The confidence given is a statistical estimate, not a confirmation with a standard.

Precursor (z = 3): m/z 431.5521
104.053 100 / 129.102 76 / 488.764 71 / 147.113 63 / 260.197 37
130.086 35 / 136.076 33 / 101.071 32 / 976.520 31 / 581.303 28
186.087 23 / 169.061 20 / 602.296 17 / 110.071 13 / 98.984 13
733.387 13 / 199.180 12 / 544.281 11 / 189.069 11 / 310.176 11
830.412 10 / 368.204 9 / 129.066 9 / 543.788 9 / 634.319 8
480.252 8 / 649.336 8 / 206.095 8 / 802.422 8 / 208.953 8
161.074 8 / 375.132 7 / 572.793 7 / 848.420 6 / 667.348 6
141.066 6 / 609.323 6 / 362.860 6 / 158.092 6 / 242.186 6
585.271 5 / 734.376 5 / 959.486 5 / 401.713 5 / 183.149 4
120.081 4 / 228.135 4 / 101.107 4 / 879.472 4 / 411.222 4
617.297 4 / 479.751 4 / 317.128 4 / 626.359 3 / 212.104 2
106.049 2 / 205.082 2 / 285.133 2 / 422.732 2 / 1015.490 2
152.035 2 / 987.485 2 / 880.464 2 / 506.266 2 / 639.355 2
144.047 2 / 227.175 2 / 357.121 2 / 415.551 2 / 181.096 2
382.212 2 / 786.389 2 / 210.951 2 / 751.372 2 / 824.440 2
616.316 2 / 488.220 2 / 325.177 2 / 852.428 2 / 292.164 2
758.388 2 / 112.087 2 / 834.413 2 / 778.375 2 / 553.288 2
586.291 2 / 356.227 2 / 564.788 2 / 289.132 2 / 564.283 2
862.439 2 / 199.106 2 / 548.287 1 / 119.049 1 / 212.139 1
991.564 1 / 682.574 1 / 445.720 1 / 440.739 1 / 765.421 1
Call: MGQPNRPTTYK 0.99
PTMs: none | Elemental formula: C55H89N17O17S | Error: +0.1 ppm | Share of listed intensity explained: 66% | Bonds covered: 9 of 10 | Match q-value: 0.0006
Peak identities: 104.053 imm(M); 129.102 y1-H2O; 488.764 y8^2+; 147.113 y1; 130.086 y1-NH3; 136.076 imm(Y); 101.071 imm(Q); 976.520 y8; 581.303 y10^2+; 186.087 internal GQ; 544.281 y9-NH3^2+; 189.069 b2; 310.176 y2; 368.204 internal PNR; 543.788 y9-H2O^2+; 480.252 y8-NH3^2+; 161.074 a2; 572.793 y10-NH3^2+; 667.348 internal PNRPTT; 609.323 y5; 158.092 internal GQ-CO; 959.486 y8-NH3; 101.107 imm(K); 879.472 y7; 411.222 y3; 317.128 b3; 212.104 internal PN; 181.096 internal PT-H2O; 292.164 y2-H2O; 112.087 imm(R-NH3); 289.132 a3; 862.439 y7-NH3; 199.106 internal PT; 765.421 y6

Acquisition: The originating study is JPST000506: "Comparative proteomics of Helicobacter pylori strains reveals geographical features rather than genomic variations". Experimental condition: organism: Helicobacter pylori. Cleaved with trypsin.